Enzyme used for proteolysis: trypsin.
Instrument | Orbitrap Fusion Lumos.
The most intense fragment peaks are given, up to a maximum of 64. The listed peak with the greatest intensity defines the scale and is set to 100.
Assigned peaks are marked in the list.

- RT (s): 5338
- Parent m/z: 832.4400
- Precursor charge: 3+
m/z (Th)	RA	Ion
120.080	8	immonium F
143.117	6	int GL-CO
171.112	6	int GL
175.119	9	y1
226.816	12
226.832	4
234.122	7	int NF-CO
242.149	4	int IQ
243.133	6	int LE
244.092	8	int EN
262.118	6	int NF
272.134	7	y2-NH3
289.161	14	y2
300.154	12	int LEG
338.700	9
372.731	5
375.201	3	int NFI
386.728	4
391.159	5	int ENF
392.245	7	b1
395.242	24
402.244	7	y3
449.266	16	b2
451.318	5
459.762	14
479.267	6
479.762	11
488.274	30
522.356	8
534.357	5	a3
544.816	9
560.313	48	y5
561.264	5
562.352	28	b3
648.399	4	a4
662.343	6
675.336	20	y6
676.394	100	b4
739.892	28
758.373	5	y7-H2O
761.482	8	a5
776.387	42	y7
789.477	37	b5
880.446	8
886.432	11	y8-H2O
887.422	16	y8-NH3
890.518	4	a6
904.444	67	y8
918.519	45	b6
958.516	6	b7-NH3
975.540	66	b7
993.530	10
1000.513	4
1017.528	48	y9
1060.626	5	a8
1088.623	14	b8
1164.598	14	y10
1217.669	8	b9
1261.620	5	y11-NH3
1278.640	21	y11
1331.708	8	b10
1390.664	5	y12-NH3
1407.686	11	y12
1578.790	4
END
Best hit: (+304.21)-SGLNLEGLENFIQTDASINR
Conf.: 99%
Runners-up: none close
Mods: a TMTpro tag on the N-terminus | Precursor error: -0.3 ppm | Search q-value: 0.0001 | Order not shown by the fragments: A16-S17